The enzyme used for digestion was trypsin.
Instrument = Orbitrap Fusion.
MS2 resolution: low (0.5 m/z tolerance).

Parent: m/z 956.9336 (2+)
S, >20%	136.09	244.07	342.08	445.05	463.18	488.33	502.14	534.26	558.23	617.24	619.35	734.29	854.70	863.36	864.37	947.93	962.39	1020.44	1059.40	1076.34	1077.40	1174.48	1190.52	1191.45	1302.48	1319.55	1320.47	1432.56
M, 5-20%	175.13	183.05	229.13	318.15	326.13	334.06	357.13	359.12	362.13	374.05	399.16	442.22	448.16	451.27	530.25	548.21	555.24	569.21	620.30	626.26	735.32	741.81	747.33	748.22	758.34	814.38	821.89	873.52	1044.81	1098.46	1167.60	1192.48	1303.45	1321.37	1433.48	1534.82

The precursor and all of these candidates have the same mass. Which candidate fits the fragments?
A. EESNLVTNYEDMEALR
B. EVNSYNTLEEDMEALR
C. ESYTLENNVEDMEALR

C, ESYTLENNVEDMEALR.

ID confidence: 99%
Assigned peaks: 136.09 (imm Y) | 175.13 (y1) | 342.08 (y3-NH3) | 359.12 (y3) | 362.13 (b3-H2O) | 463.18 (b4-H2O) | 488.33 (y4) | 619.35 (y5) | 620.30 (y5 13C) | 734.29 (y6) | 735.32 (y6 13C) | 758.34 (y13-H2O²⁺) | 863.36 (y7) | 864.37 (y7 13C) | 947.93 (precursor-H2O²⁺) | 962.39 (y8) | 1059.40 (y9-NH3) | 1076.34 (y9) | 1077.40 (y9 13C) | 1190.52 (y10) | 1191.45 (y10 13C) | 1302.48 (y11-NH3) | 1303.45 (y11-NH3 13C) | 1319.55 (y11) | 1320.47 (y11 13C) | 1432.56 (y12) | 1433.48 (y12 13C)